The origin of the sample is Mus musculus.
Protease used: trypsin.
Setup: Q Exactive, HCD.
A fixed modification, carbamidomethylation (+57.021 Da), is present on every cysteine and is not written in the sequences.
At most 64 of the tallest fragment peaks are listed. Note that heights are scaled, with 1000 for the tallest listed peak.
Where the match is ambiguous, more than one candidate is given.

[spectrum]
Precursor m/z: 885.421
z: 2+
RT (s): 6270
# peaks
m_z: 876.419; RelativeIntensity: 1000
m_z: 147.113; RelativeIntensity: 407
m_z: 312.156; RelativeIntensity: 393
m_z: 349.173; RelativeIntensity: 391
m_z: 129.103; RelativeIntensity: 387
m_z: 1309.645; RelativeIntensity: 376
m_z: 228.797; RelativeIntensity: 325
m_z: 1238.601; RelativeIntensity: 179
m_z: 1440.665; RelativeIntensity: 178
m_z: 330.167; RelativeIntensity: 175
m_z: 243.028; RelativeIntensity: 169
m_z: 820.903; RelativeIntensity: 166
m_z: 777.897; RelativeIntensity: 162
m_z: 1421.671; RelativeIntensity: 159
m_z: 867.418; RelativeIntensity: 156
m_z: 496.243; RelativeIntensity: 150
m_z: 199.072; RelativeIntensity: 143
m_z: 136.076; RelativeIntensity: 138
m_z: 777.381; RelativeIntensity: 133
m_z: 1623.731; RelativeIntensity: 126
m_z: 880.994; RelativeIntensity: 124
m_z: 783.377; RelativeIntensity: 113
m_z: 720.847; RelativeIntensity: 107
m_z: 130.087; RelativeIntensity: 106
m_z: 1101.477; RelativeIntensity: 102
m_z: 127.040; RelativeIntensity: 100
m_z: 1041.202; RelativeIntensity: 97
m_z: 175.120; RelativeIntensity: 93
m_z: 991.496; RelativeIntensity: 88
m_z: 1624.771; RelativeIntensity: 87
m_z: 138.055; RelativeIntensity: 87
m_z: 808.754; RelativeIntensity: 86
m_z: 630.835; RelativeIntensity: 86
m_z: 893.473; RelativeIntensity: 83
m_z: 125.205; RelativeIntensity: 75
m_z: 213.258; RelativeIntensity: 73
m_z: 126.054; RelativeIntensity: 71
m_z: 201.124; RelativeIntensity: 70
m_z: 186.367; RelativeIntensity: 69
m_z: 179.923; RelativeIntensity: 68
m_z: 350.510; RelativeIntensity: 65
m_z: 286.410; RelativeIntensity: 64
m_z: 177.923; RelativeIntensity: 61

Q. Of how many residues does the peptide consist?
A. 15 residues long.

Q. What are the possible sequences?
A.
1. ESIMATEDRQLFSDK (almost certain)

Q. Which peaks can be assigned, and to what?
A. y1-H2O = 129.10, y1-NH3 = 130.09, y1 = 147.11, b2-H2O = 199.07, internal-SI = 201.12, b3-H2O = 312.16, b3 = 330.17, y3 = 349.17, y4 = 496.24, y12 2+ = 720.85, y13 2+ = 777.38, y14 2+ = 820.90, parent-H2O 2+ = 876.42, y7 = 893.47, y8-NH3 = 991.50, y10 = 1238.60, y11 = 1309.65, b12 = 1421.67, y12 = 1440.67, b14 = 1623.73